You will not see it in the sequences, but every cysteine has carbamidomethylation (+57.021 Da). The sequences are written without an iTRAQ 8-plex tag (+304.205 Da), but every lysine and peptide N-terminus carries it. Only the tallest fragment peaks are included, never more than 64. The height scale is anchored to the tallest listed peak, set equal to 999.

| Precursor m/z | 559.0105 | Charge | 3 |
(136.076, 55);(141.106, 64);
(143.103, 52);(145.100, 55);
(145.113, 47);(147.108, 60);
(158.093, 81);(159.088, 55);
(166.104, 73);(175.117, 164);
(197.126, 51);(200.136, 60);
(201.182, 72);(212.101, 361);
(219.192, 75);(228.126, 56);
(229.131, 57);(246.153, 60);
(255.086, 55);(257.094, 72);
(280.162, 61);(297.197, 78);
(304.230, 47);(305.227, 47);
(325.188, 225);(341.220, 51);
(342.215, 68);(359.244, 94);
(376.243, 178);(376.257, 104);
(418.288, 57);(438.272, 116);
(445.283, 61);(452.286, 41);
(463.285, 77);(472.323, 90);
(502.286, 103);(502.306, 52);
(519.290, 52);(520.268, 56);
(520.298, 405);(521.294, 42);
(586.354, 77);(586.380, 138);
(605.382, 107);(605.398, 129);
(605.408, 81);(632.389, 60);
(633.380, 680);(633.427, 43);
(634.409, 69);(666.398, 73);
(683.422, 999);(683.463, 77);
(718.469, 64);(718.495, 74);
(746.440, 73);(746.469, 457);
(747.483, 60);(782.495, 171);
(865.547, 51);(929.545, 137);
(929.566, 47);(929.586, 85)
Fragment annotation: 158.093 = y1-NH3, 175.117 = y1, 197.126 = int. VP, 212.101 = int. PN, 229.131 = y2-NH3, 246.153 = y2, 325.188 = int. PNI, 341.220 = int. NIL, 342.215 = y6 2+, 359.244 = y3, 376.243 = b1, 438.272 = int. PNIL, 463.285 = b2, 472.323 = y4, 502.286 = b3-H2O, 520.298 = b3, 633.380 = b4, 666.398 = y6-NH3, 683.422 = y6, 746.469 = b5, 782.495 = y7, 929.566 = y8
Leading candidate: ASGLLFVPNILAR - 0.99
Molecular formula: C71[13C]7H131N20[15N]O19; Calculated monoisotopic mass: 1674.0135 Da; Backbone bonds with an ion: 11 of 12; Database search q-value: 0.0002; Taxon: Felis catus

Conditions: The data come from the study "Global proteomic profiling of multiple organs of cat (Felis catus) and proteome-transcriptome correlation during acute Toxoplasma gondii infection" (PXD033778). Species sampled: Felis catus. The protease here was trypsin. MS instrument: TripleTOF 5600.